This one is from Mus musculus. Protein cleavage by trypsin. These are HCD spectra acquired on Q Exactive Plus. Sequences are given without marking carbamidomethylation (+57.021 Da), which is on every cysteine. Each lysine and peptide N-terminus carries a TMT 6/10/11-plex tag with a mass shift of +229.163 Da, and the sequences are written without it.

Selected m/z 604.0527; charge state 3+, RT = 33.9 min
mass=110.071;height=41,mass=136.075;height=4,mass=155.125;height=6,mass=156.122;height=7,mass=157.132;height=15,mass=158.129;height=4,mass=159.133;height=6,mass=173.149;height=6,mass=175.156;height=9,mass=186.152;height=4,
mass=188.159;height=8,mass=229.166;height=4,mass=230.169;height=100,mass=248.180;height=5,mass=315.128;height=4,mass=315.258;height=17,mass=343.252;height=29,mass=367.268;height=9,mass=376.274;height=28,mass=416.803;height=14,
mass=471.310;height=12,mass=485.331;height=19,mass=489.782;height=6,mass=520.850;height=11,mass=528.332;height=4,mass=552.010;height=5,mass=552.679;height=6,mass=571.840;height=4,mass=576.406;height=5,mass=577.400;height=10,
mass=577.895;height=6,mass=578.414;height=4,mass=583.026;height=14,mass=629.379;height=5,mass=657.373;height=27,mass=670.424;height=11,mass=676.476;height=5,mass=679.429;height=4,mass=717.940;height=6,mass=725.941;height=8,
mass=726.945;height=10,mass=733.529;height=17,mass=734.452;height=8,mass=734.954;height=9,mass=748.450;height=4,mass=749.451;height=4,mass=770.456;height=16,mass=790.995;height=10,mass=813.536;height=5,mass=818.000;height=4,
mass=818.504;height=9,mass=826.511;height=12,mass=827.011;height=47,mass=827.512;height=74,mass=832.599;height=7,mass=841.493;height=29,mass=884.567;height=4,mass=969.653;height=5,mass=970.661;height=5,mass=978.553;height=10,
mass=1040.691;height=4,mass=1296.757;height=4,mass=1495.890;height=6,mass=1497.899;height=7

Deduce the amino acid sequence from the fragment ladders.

A neutral mass of 1809.136 Da follows from the precursor at m/z 604.0527 with charge 3+.

y series from the C-terminal end, starting value H2O + H+ (19.018):
y1 376.274: +357.256 = K(+229.16)
y2 733.529: +357.255 = K(+229.16)
y3 832.599: +99.070 = V
y4 969.653: +137.054 = H
y5 1040.691: +71.038 = A
End of the y ladder to MH+: 769.45 = residues not identified by this step

The b ladder begins at 1.007 (a proton) and is read from the N-terminus:
b1 343.252: +342.245 = L/I with the terminal +229.16
b2 471.310: +128.058 = Q
b3 528.332: +57.022 = G
b4 657.373: +129.041 = E
b5 770.456: +113.083 = L/I
b6 841.493: +71.037 = A
b7 978.553: +137.060 = H
End of the b ladder to MH+ - H2O: 813.58 = residues not identified by this step

Assigned peptide LQGEIAHVKK, theoretical mass 1809.144 Da. Note that the steps do not separate L from I.

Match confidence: 0.99
Annotation: immonium H 110.071 | tag ion 230.169 | internal QGE 315.128 | a1 315.258 | b1 343.252 | y2++ 367.268 | y1 376.274 | y3++ 416.803 | b2 471.310 | y4++ 485.331 | b7++ 489.782 | y5++ 520.850 | b3 528.332 | a4 629.379 | b4 657.373 | y8++ 670.424 | b9++ 717.940 | y9-NH3++ 725.941 | y2 733.529 | y9++ 734.452 | y9++ M+1 734.954 | b5 770.456 | y3 832.599 | b6 841.493 | y4 969.653 | y4 M+1 970.661 | b7 978.553 | y5 1040.691